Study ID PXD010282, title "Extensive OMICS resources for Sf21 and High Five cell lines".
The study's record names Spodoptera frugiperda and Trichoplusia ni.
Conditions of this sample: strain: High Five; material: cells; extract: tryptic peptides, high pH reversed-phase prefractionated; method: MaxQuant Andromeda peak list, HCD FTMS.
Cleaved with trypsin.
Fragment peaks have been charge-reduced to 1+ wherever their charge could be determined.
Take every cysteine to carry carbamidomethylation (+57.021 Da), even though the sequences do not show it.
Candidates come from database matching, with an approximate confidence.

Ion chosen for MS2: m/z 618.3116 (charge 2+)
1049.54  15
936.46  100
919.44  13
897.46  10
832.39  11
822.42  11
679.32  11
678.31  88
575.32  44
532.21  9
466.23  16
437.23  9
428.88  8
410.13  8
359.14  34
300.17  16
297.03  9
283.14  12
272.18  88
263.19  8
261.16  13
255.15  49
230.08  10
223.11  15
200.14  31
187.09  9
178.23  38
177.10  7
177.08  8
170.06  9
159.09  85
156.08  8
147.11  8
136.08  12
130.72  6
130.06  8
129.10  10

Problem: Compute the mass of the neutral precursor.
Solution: With 1.00728 as the proton mass, (m/z − 1.00728) × 2 = 1234.609 Da.

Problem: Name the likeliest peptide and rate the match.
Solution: WLNYNANVNK - 0.99

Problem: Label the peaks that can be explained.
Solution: 129.10 is y1-H2O, 136.08 is Y immonium, 147.11 is y1, 159.09 is W immonium, 261.16 is y2, 272.18 is a2, 300.17 is b2, 822.42 is y7, 919.44 is y8-NH3, 936.46 is y8, 1049.54 is y9

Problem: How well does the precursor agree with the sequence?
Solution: The calculated m/z comes out at 618.3120, for an error of -0.7 ppm.

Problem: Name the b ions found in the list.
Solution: b2.